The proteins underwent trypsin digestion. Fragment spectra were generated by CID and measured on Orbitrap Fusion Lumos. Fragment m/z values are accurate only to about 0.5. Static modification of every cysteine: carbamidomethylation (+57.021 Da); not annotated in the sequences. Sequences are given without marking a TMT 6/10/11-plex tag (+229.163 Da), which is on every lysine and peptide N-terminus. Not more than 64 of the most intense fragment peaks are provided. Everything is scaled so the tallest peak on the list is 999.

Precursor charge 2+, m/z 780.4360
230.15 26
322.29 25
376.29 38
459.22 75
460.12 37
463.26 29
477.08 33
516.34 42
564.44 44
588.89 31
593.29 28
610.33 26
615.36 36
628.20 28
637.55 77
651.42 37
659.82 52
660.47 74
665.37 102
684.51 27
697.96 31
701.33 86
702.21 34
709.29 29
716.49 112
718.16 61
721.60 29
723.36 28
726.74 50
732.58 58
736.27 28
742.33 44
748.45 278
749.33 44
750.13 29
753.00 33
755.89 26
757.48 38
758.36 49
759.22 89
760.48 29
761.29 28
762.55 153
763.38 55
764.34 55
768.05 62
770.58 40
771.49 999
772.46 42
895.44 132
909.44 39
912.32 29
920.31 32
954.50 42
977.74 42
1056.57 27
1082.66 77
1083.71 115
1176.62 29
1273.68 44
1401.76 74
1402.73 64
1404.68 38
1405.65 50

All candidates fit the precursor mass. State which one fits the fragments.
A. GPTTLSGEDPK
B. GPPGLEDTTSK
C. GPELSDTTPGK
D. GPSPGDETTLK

B, that is, GPPGLEDTTSK.

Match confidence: very strong, 99%
Peaks accounted for:
* 771.49 = prec-18^2+
* 762.55 = b6-18 or y5-18
* 895.44 = b7
* 665.37 = y4
* 564.44 = y3
* 1273.68 = y10
* 909.44 = y6
* 376.29 = y1
* 651.42 = b5
* 588.89 = y9^2+
* 1176.62 = y9